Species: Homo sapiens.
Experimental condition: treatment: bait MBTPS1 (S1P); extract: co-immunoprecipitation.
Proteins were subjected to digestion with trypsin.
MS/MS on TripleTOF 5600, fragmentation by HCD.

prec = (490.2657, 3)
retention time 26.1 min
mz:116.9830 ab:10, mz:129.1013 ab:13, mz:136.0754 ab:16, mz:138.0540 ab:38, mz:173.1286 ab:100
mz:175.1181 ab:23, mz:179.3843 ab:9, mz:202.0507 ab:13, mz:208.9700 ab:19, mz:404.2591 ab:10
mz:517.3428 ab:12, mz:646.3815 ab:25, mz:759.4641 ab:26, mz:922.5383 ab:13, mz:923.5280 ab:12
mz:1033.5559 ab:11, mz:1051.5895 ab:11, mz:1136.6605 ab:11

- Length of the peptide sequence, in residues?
  12 residues in total.

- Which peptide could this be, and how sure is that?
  {"SIAM[Oxidation]QYLELTKR": 0.99}

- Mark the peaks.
  y1 = 175.1181, y3 = 404.2591, y4 = 517.3428, y5 = 646.3815, y6 = 759.4641, y7 = 922.5383, y8-17 = 1033.5559, a2 = 173.1286, Y immonium = 136.0754

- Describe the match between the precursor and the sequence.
  With a calculated m/z of 490.2658, the error comes to -0.2 ppm.

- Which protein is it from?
  von Willebrand factor A domain-containing protein 8 (VWA8, A3KMH1), residues 118 to 129.